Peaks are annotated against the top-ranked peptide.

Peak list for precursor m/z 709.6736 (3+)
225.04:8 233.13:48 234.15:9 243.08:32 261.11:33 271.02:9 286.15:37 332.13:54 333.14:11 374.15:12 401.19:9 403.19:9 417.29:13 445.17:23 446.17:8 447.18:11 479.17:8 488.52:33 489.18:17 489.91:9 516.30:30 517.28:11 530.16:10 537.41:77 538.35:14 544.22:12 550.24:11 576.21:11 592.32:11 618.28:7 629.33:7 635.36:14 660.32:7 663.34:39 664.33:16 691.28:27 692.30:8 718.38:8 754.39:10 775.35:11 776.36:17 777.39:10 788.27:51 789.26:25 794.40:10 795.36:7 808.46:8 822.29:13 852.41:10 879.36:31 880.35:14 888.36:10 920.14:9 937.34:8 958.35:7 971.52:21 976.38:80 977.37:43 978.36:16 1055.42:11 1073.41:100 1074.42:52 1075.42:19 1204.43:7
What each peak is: {"233.13": "a2", "243.08": "b2-H2O", "261.11": "b2", "286.15": "y2", "401.19": "y3", "530.16": "y4", "537.41": "y9++", "576.21": "b10++", "592.32": "b5", "776.36": "b7", "777.39": "b7 isotope", "822.29": "y6", "879.36": "y7", "880.35": "y7 isotope", "958.35": "y8-H2O", "976.38": "y8", "977.37": "y8 isotope", "1055.42": "y9-H2O", "1073.41": "y9", "1074.42": "y9 isotope", "1204.43": "y10"}
Putative peptide: LFPYALAFMPPGYEEDMK(+8) [high]
Modified residues: a heavy SILAC label on K18; Precursor mass error: +0.3 ppm; Bonds covered: 11 of 17; Order not fixed by the main ion series: L1-F2, P3-A5, L6-A7, Y13-E14, M17-K18

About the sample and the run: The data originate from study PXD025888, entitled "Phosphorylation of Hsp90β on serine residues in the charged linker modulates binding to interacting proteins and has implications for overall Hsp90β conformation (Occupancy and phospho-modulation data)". Sample origin: Homo sapiens. The instrument in this experiment was Orbitrap Fusion. Fragment tolerance: 0.5 m/z.